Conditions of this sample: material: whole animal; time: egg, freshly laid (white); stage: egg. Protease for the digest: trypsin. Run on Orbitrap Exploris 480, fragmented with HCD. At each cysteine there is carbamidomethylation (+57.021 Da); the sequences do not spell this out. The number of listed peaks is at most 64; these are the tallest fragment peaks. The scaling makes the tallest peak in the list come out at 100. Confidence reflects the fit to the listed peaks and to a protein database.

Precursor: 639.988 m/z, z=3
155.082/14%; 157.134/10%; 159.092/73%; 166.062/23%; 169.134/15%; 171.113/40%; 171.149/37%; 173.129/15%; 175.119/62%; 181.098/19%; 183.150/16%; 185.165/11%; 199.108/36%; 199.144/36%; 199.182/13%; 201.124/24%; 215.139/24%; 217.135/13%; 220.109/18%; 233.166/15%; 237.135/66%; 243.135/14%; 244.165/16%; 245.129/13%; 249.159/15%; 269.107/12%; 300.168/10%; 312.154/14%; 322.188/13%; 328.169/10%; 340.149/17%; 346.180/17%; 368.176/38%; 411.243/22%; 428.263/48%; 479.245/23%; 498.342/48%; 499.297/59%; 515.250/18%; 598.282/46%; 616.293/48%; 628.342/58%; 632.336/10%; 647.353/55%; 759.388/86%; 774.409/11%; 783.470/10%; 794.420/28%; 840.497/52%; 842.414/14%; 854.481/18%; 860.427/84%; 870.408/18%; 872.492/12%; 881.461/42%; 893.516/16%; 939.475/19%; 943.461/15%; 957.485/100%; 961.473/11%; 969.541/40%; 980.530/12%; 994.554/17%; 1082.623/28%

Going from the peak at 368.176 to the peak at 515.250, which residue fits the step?
Spacing 147.074 -> phenylalanine (F), residue mass 147.068.

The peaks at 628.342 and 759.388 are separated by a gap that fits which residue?
The spacing of 131.046 matches methionine (M), whose residue mass is 131.040.

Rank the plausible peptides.
VHMFTPFTPTMEAPGVR [highly likely]

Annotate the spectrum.
| m/z | ion |
|---|---|
| 957.485 | y9 |
| 759.388 | y7 |
| 237.135 | b2 |
| 175.119 | y1 |
| 499.297 | y5 |
| 628.342 | y6 |
| 616.293 | b5 |
| 428.263 | y4 |
| 598.282 | b5-H2O |
| 171.113 | TP-CO internal |
| 368.176 | b3 |
| 199.108 | TP internal |
| 479.245 | y9++ |
| 181.098 | TP-H2O internal |
| 939.475 | y9-H2O |
| 515.250 | b4 |
| 346.180 | FTP internal |
| 155.082 | PG internal |
| 217.135 | PF-CO internal |
| 245.129 | PF internal |
| 269.107 | HM internal |
| 328.169 | FTP-H2O internal |